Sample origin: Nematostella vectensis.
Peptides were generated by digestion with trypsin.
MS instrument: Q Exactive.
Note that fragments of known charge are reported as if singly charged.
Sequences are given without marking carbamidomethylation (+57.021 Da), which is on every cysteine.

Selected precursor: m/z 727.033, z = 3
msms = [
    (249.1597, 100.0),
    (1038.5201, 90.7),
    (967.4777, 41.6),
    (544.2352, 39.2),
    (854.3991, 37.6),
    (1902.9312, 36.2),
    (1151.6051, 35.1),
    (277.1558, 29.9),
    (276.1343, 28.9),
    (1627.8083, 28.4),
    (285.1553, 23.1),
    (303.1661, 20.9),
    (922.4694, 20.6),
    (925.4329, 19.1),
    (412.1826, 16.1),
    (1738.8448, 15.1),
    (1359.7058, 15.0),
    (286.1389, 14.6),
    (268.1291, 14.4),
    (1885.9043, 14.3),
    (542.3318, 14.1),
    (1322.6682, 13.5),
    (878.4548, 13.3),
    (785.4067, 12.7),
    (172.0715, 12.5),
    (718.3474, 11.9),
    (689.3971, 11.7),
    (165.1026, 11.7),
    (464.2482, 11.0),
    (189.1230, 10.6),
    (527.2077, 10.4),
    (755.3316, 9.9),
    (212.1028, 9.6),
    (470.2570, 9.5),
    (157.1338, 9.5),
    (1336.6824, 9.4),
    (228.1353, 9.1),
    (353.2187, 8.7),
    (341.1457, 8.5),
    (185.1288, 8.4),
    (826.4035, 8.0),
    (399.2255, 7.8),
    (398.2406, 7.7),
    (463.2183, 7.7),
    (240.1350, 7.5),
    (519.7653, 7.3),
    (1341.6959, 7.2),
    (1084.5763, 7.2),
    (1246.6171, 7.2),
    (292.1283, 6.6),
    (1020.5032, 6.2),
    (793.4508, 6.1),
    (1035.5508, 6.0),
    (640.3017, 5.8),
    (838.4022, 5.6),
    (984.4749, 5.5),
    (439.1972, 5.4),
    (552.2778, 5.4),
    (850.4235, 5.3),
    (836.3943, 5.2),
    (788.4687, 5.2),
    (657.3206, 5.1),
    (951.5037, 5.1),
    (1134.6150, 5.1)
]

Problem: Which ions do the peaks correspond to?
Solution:
y5: 544.2352
y6: 657.3206
y7: 785.4067
y8: 922.4694
y9: 1035.5508
y10: 1134.6150
y12: 1336.6824
y14: 1627.8083
y16: 1902.9312
b2: 277.1558
b4: 552.2778
y5-NH3: 527.2077
y6-NH3: 640.3017
y15-NH3: 1738.8448
y16-NH3: 1885.9043
a2: 249.1597
int. PNE: 341.1457
int. PNEA: 412.1826
int. FQY: 439.1972

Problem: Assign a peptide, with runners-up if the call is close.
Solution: YIFQYQSDVIHKIPNEAN 99%

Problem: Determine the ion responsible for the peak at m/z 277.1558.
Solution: m/z 277.1558 is labelled b2, which refers to the first 2 residues (YI), charge 1+.

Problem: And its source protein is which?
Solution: Vitellogenin (NEMVEDRAFT_v1g205229, A7S177), residues 22 to 39.